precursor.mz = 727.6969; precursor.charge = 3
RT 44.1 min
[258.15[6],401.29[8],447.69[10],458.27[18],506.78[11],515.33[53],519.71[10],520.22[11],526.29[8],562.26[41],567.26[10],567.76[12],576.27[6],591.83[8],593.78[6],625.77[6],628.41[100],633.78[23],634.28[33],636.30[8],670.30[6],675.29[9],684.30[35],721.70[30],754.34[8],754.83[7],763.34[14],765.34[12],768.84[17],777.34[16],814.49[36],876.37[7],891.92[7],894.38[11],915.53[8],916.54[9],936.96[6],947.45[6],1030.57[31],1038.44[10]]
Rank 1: YKN[+0.9840]GATEESGLDTWLNLLR - 90%
Molecular formula: C96H149N25O33 | Calculated mass: 2180.0750 Da | Bond coverage: 11 of 18 | Observed mass: 2180.069 Da | Residues the ladder does not order: Y1-T6, S9-G10, L18-R19
Peak annotations:
| m/z | ion |
|---|---|
| 401.29 | y3 |
| 515.33 | y4 |
| 628.41 | y5 |
| 814.49 | y6 |
| 915.53 | y7 |
| 458.27 | y7^2 |
| 1030.57 | y8 |
| 636.30 | b6 |
| 765.34 | b7 |
| 894.38 | b8 |
| 447.69 | b8^2 |
| 1038.44 | b10 |
| 519.71 | b10^2 |
| 576.27 | b11^2 |
| 633.78 | b12^2 |
| 684.30 | b13^2 |
| 777.34 | b14^2 |
| 947.45 | b17^2 |
| 506.78 | y8-H2O^2 |
| 591.83 | y10-H2O^2 |
| 936.96 | y17-NH3^2 |
| 876.37 | b8-H2O |
| 567.26 | b11-H2O^2 |
| 675.29 | b13-H2O^2 |
| 721.70 | precursor-H2O^3 |
| 567.76 | b11-H2O^2 iso1 |
| 634.28 | b12^2 iso1 |
| 916.54 | y7 iso1 |

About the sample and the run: The sample analysed here came from Flavobacterium sp. F52. Experimental condition: strain: DSM2064 (UW101); material: whole cells; medium: minimal A medium with xyloglucan. The proteins had been digested by trypsin. Mass spectrometer used: Orbitrap Fusion.